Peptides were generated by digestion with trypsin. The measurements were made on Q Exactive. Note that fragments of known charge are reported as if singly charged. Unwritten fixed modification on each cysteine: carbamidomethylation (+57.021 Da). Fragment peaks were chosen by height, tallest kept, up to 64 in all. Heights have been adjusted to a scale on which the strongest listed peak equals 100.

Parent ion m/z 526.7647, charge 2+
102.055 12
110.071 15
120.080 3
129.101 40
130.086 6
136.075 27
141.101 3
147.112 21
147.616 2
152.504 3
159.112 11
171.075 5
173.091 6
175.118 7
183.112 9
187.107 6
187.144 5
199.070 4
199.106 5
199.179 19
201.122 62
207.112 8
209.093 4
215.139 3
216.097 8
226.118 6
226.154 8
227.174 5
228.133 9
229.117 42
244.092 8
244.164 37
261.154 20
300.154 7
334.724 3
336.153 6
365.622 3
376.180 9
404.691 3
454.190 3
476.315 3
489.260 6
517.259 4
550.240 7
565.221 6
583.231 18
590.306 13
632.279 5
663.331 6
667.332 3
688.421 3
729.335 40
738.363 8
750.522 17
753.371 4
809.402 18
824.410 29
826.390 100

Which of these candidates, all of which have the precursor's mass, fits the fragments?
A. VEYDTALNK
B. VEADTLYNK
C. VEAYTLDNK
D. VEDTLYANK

The answer is C.

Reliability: 0.99
Annotation:
102.055: imm(E)
129.101: y1-18
130.086: y1-17
136.075: imm(Y)
147.112: y1
201.122: a2
229.117: b2
261.154: y2
300.154: b3
336.153: AYT internal
376.180: y3
489.260: y4
590.306: y5
753.371: y6
824.410: y7